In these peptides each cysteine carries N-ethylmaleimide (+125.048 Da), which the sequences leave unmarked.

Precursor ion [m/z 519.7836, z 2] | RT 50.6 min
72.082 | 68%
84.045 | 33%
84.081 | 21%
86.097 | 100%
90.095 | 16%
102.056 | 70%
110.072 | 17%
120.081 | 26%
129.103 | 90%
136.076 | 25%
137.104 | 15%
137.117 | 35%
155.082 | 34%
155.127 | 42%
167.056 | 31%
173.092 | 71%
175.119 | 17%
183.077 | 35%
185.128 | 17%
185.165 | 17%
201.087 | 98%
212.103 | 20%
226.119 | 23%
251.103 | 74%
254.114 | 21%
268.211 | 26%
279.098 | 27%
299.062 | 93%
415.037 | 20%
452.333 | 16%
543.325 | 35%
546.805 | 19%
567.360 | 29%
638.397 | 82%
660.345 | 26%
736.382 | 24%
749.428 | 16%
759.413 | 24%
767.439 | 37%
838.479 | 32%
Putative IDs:
1. EAAEADALIK(+8.01) - firm, 99%
Elemental formula: C38[13C]6H75N9[15N]2O17 | Monoisotopic mass: 1037.5484 Da | Explained intensity: 50% | Bond coverage: 7 of 9 | Protein: LD05247p (Dmel\CG8839, Q7K2E1) | Location: 96-105 | Observed mass: 1037.553 Da
Fragment ions:
72.082 | 68% (unknown)
84.045 | 33% (immonium E-H2O)
84.081 | 21% (unknown)
86.097 | 100% (immonium L/I)
90.095 | 16% (unknown)
102.056 | 70% (a(1))
110.072 | 17% (unknown)
120.081 | 26% (unknown)
129.103 | 90% (unknown)
136.076 | 25% (unknown)
137.104 | 15% (unknown)
137.117 | 35% (y(1)-H2O)
155.082 | 34% (unknown)
155.127 | 42% (y(1))
167.056 | 31% (unknown)
173.092 | 71% (a(2))
175.119 | 17% (unknown)
183.077 | 35% (b(2)-H2O)
185.128 | 17% (internal-AL)
185.165 | 17% (unknown)
201.087 | 98% (b(2))
212.103 | 20% (unknown)
226.119 | 23% (unknown)
251.103 | 74% (unknown)
254.114 | 21% (b(3)-H2O)
268.211 | 26% (y(2))
279.098 | 27% (unknown)
299.062 | 93% (unknown)
415.037 | 20% (unknown)
452.333 | 16% (y(4))
543.325 | 35% (unknown)
546.805 | 19% (unknown)
567.360 | 29% (y(5))
638.397 | 82% (y(6))
660.345 | 26% (unknown)
736.382 | 24% (unknown)
749.428 | 16% (y(7)-H2O)
759.413 | 24% (unknown)
767.439 | 37% (y(7))
838.479 | 32% (y(8))

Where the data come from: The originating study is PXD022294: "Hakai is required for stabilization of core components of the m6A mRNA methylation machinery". The sample derives from Drosophila melanogaster. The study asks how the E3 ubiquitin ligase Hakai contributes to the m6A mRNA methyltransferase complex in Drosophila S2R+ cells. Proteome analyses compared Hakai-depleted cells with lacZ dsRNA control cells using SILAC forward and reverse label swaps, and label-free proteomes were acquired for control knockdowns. Sample details: strain: S2R+; material: cells; silac mix: Hakai knockdown (heavy) vs lacZ control knockdown (light), forward. Proteolytic enzyme: trypsin. Instrument and fragmentation method: Q Exactive Plus, HCD.